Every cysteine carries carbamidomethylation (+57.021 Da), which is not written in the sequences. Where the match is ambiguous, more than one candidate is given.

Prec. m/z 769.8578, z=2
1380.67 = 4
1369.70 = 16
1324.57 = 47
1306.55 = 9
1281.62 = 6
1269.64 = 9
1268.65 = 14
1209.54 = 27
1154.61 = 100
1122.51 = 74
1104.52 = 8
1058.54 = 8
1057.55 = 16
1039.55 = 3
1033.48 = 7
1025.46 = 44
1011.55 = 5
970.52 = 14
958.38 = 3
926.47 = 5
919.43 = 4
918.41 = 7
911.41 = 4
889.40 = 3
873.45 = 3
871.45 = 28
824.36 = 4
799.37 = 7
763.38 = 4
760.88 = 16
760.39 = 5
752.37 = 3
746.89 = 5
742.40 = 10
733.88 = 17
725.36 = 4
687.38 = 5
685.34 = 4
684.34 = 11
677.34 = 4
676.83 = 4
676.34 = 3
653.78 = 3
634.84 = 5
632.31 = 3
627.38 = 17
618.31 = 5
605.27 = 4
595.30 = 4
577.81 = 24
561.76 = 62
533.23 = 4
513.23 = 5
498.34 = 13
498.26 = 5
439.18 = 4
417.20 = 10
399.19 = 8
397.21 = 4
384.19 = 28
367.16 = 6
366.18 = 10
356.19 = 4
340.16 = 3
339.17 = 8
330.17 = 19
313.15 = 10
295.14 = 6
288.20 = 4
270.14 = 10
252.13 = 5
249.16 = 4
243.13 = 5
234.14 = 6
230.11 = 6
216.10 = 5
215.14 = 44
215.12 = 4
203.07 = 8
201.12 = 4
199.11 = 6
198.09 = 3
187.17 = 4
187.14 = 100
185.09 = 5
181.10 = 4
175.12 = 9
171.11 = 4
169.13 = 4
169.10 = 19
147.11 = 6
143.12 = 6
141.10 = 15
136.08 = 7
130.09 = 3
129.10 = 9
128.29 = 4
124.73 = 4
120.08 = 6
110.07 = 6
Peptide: TLDSPPEDWTYSK, probability 0.99
Mods: none; Molecular formula: C69H99N15O25; Calculated monoisotopic mass: 1537.6937 Da; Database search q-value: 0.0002; Protein match: NADH-cytochrome b5 reductase 1 (Cyb5r1, Q9DB73); Protein's organism: Mus musculus; Observed mass: 1537.701 Da; Peptide ends: one end was not made by the enzyme; Order not fixed by the main ion series: T1-L2, P6-E7
Assignments: [(129.10, "y(1)-H2O"), (130.09, "y(1)-NH3"), (136.08, "imm. Y"), (147.11, "y(1)"), (185.09, "int(SP)"), (187.14, "a(2)"), (203.07, "int(DS)"), (215.14, "b(2)"), (234.14, "y(2)"), (330.17, "b(3)"), (397.21, "y(3)"), (399.19, "b(4)-H2O"), (417.20, "b(4)"), (439.18, "int(PPED)"), (498.26, "y(4)"), (513.23, "y(8)²⁺"), (561.76, "y(9)²⁺"), (605.27, "y(10)²⁺"), (653.78, "y(11)-H2O²⁺"), (684.34, "y(5)"), (799.37, "y(6)"), (1025.46, "y(8)"), (1122.51, "y(9)"), (1209.54, "y(10)"), (1306.55, "y(11)-H2O"), (1324.57, "y(11)")]

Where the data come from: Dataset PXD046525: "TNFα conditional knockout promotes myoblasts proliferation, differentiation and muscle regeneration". This sample is of Mus musculus origin. Sample conditions: material: primary myoblasts; genotype: floxed control (Tnf flox); time: 2 days differentiation; extract: cytoplasmic protein fraction. Cleavage enzyme: trypsin. MS/MS on Orbitrap Exploris 480, fragmentation by HCD.